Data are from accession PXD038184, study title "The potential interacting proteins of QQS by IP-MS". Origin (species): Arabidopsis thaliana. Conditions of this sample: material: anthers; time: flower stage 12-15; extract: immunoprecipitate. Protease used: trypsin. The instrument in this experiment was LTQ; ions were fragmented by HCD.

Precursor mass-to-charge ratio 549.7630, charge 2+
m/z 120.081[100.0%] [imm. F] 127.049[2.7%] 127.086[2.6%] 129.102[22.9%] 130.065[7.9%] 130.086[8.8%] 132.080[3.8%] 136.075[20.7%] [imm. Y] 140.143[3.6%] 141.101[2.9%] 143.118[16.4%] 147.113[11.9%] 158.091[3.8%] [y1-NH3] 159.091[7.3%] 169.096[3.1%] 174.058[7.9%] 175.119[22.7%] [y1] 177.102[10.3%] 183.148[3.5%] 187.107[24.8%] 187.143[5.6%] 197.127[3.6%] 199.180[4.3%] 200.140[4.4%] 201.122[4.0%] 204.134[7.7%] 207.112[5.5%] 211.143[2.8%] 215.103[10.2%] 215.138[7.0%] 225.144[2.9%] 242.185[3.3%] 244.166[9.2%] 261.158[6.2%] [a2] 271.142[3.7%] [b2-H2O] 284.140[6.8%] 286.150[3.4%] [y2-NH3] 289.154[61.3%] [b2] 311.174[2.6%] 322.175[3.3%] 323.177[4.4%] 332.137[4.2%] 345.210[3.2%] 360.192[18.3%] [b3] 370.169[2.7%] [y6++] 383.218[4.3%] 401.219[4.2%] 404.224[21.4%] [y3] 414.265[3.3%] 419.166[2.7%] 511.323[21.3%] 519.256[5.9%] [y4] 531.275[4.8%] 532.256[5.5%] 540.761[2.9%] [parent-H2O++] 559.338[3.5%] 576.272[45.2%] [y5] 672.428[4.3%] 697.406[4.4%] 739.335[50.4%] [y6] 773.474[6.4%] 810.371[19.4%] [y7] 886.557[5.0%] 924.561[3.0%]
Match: (+27.99)-IFAYGDTQR (0.85); another sequence or form (0.15)
Theoretical neutral mass: 1097.5142 Da | Precursor mass error: -2.5 ppm | Backbone bonds with an ion: 6 of 8 | Neutral mass: 1097.511 Da | Residues whose order the peaks leave open: I1-F2, T7-Q8